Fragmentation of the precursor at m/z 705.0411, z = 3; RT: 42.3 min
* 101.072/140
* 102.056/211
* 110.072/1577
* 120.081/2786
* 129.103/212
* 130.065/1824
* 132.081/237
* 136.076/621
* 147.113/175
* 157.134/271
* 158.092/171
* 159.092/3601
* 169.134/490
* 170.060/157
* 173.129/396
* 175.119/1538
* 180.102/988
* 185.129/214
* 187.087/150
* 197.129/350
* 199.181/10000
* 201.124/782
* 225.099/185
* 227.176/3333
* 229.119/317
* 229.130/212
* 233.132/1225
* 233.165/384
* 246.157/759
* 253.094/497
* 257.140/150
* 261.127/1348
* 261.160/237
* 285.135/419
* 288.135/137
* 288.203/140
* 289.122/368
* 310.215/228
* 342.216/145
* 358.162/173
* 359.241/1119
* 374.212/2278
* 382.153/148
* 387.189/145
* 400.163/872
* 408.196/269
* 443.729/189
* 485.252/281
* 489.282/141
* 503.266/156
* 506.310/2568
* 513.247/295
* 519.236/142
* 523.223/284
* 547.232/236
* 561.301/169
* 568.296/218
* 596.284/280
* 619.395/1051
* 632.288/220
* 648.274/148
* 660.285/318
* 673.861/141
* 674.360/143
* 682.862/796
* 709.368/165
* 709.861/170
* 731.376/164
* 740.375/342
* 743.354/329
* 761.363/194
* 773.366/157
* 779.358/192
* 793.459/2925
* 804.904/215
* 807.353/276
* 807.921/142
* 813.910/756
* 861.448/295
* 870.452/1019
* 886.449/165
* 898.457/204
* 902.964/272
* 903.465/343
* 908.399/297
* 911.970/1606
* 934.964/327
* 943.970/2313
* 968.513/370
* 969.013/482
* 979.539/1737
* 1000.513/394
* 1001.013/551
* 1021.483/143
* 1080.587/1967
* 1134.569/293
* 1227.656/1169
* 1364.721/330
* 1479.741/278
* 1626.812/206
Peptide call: IIM[Oxidation]IFDHFTWSSLFLAR
Chance of being right: 99%
Other possibilities: nothing close
Mods: oxidation on M3; Elemental formula: C102H149N23O24S; Error: +7.0 ppm; Matched intensity: 83%; Cleavages seen: 15 of 16; Source protein: Corticosteroid-binding globulin (SERPINA6, P08185); Observed mass: 2112.101 Da; Order not fixed by the main ion series: none
Fragment ions: [(110.07, "immonium H"), (120.08, "immonium F"), (157.13, "int. LA-CO"), (158.09, "y1-NH3"), (159.09, "immonium W"), (173.13, "int. SL-CO"), (175.12, "y1"), (185.13, "int. LA"), (199.18, "a2"), (201.12, "int. SL"), (225.10, "int. DH-CO"), (227.18, "b2"), (229.13, "y2-NH3"), (233.13, "int. IM[Oxidation]-CO"), (233.17, "int. IF-CO"), (246.16, "y2"), (253.09, "int. DH"), (257.14, "int. HF-CO"), (261.13, "int. IM[Oxidation]"), (261.16, "int. IF"), (285.14, "int. HF"), (288.14, "int. TW"), (310.22, "b3-CH4SO"), (342.22, "y3-NH3"), (359.24, "y3"), (374.21, "b3"), (400.16, "int. FDH"), (408.20, "int. M[Oxidation]IF"), (443.73, "b7^2+"), (489.28, "y4-NH3"), (506.31, "y4"), (513.25, "int. IFDH"), (523.22, "int. M[Oxidation]IFD"), (547.23, "int. FDHF"), (619.40, "y5"), (673.86, "y11-H2O^2+"), (674.36, "y11-H2O^2+ isotope"), (682.86, "y11^2+"), (731.38, "b6-H2O"), (740.38, "y12^2+"), (793.46, "y7"), (804.90, "y13-H2O^2+"), (813.91, "y13^2+"), (861.45, "y14-H2O^2+"), (870.45, "y14^2+"), (886.45, "b7"), (911.97, "y15-CH4SO^2+"), (934.96, "y15-H2O^2+"), (943.97, "y15^2+"), (968.51, "y16-CH4SO^2+"), (969.01, "y16-CH4SO^2+ isotope"), (979.54, "y8"), (1000.51, "y16^2+"), (1001.01, "y16^2+ isotope"), (1080.59, "y9"), (1134.57, "b9"), (1227.66, "y10"), (1364.72, "y11"), (1479.74, "y12"), (1626.81, "y13")]

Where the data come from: Sample species: Homo sapiens. Recorded for this sample: material: blood plasma. The technique used to fragment the peptides was HCD.